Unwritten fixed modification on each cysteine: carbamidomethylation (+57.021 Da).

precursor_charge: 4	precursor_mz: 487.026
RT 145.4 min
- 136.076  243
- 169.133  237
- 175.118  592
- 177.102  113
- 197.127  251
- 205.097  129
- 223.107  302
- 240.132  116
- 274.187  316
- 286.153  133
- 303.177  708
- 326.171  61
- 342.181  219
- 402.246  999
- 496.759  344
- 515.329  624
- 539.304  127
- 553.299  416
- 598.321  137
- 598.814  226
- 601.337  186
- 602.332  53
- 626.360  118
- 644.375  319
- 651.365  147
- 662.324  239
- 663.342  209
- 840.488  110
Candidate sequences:
#1 IDQKELQHLPVELVQR [90%]
Mods: none; Elemental formula: C86H145N25O26; Intensity explained: 68%; Cleavages seen: 7 of 15; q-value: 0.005; Organism: Pseudomonas putida; Precursor neutral mass: 1944.075 Da
Peak identities: 175.118 -> y1, 303.177 -> y2, 402.246 -> y3, 515.329 -> y4, 644.375 -> y5, 840.488 -> y7, 496.759 -> b8 2+, 553.299 -> b9 2+, 651.365 -> b11 2+, 286.153 -> y2-NH3, 626.360 -> y5-H2O, 601.337 -> y10-NH3 2+, 169.133 -> internal-PV-CO, 197.127 -> internal-PV, 326.171 -> internal-PVE

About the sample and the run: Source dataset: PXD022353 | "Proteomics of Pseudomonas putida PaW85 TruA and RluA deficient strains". Species: Pseudomonas putida KT2440. Enzymatic digestion was performed using trypsin. Recorded on LTQ Orbitrap XL.